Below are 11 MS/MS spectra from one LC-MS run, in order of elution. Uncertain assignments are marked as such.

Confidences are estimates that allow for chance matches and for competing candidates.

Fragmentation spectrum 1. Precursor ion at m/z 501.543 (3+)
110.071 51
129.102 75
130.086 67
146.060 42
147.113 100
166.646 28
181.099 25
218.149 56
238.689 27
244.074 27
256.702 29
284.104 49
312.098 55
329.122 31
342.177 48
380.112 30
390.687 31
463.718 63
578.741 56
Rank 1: unassigned

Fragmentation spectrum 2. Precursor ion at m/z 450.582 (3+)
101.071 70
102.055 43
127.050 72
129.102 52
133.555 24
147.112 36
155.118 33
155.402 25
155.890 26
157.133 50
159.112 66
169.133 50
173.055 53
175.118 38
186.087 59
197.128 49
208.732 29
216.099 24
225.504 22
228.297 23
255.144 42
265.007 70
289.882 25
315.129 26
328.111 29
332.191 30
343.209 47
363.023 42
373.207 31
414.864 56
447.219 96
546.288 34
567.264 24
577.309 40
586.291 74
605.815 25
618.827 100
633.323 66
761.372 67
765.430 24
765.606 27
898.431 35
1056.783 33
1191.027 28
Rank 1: unassigned

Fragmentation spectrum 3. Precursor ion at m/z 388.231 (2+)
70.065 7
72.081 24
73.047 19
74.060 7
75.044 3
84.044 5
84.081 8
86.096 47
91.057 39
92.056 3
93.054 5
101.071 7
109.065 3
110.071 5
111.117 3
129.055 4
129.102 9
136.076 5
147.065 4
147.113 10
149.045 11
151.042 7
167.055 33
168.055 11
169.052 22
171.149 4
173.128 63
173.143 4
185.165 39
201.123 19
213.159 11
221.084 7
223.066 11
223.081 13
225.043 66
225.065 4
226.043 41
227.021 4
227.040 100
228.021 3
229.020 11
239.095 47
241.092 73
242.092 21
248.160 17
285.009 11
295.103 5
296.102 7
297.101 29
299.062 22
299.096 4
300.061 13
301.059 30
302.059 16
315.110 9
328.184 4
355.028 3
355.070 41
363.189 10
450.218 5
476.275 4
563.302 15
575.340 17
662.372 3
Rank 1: TVVLDTK
Probability: 0.75
Alternatives: something else [0.25]
Peak assignments: 147.113 -> y1, 248.160 -> y2, 363.189 -> y3, 476.275 -> y4, 575.340 -> y5, 201.123 -> b2, 129.102 -> y1-H2O, 74.060 -> a1, 173.128 -> a2, 72.081 -> imm V, 84.081 -> imm K-NH3, 86.096 -> imm L/I

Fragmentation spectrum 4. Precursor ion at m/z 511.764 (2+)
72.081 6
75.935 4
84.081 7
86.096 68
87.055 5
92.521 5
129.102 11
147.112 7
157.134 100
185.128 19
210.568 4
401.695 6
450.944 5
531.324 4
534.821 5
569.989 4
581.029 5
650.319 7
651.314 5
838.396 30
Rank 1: AISTC[Carbamidomethyl]TELK
Probability: 0.60
Alternatives: something else [0.40]
Peak assignments: 147.112 -> y1, 650.319 -> y5, 838.396 -> y7, 185.128 -> b2, 129.102 -> y1-H2O, 157.134 -> a2, 84.081 -> imm K-NH3, 86.096 -> imm L/I

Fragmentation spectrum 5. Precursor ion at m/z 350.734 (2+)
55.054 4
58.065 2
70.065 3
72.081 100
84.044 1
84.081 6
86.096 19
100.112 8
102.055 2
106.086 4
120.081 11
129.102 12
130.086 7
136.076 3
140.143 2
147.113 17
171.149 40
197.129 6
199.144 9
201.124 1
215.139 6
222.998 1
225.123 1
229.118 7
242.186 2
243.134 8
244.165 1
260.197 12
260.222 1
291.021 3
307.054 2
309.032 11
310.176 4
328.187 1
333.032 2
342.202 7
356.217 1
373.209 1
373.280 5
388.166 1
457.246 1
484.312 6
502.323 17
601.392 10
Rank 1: no reliable match

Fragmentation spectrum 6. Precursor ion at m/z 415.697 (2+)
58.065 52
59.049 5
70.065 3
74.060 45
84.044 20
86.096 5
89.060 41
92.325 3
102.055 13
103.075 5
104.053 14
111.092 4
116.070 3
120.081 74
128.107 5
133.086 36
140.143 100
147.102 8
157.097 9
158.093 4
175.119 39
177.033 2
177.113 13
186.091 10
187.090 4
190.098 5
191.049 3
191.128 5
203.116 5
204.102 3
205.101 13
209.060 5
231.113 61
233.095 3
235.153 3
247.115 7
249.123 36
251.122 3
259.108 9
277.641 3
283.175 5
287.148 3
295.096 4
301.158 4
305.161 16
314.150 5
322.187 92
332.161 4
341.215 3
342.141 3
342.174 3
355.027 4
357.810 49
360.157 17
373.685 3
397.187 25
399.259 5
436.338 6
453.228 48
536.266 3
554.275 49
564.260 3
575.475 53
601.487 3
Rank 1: unassigned

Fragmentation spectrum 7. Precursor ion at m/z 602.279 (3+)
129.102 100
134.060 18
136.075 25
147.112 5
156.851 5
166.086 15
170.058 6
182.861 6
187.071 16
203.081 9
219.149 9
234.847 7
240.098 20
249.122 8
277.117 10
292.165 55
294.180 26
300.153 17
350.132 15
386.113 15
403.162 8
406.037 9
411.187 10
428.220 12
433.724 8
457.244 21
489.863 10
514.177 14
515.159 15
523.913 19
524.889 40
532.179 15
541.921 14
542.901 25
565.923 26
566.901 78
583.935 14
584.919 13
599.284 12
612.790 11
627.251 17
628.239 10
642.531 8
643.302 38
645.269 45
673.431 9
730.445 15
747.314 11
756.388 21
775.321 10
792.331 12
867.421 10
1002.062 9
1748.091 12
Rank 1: unidentified

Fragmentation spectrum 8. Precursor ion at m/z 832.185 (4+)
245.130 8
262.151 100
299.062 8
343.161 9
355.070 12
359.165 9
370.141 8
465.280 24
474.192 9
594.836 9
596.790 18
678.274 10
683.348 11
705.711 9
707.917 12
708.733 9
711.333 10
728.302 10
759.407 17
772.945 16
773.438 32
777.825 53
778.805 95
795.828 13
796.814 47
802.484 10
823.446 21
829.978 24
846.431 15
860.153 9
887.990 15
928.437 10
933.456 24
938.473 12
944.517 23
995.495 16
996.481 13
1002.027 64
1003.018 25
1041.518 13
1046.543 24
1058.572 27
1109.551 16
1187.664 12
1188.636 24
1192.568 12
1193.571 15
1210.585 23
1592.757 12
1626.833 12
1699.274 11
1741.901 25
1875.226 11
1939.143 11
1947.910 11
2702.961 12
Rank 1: unknown

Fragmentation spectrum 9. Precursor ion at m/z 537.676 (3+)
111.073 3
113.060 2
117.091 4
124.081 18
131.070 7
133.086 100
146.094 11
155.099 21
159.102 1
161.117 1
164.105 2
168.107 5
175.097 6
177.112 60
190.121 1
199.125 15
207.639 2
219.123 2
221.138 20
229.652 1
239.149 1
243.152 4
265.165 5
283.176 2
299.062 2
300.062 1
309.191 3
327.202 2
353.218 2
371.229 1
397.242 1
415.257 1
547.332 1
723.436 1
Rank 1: no confident match

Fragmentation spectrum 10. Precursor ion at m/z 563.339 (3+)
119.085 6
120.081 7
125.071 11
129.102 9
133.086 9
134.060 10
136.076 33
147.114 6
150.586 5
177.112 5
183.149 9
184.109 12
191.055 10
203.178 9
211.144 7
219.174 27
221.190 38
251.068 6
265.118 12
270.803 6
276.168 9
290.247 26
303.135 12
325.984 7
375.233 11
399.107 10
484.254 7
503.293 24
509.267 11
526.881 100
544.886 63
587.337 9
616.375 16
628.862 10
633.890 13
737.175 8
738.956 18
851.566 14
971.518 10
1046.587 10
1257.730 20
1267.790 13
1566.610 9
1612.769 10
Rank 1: unidentified

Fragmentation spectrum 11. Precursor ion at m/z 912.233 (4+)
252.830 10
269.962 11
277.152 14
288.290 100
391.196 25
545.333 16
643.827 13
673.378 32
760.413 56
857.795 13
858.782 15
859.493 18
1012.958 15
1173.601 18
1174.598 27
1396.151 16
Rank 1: YINVGNEVKPSVGGFLLQAMQNIENAVSGAGLEVK
Probability: 0.60
Alternatives: something else [0.40]
Peak assignments: 545.333 -> y5, 673.378 -> y7, 760.413 -> y8, 859.493 -> y9, 1173.601 -> y12, 277.152 -> b2, 391.196 -> b3

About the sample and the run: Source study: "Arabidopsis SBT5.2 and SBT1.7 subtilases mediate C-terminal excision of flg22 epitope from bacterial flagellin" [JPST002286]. The study sought Arabidopsis apoplastic proteases that cleave bacterial flagellin at the C-terminus of the flg22 epitope. Proteins secreted into submerged culture medium were separated by native two-dimensional electrophoresis, active gel pieces were found with a fluorescence-quenching substrate and identified by in-gel digestion proteomics. Flagellin digests made with medium from wild-type and subtilase mutant plants were compared, and the leaf apoplast proteome was compared with the submerged culture medium proteome. Apoplastic fluid or o-chlorophenol-extracted culture medium proteins (or gel pieces) reduced with TCEP, alkylated, Lys-C/trypsin digested, C18 desalted; flagellin digests extracted without trypsin. Nano-LC C18, Q Exactive DDA, HCD top10. The sample: organism: Arabidopsis thaliana; strain: Columbia; material: native 2D gel piece of submerged culture medium; genotype: wild type; medium: B5 liquid medium with 1% sucrose; extract: in-gel Lys-C/trypsin digest; in-gel activity: highest active spot. Protease for the digest: trypsin. The spectra come from Q Exactive, and fragmentation was by HCD.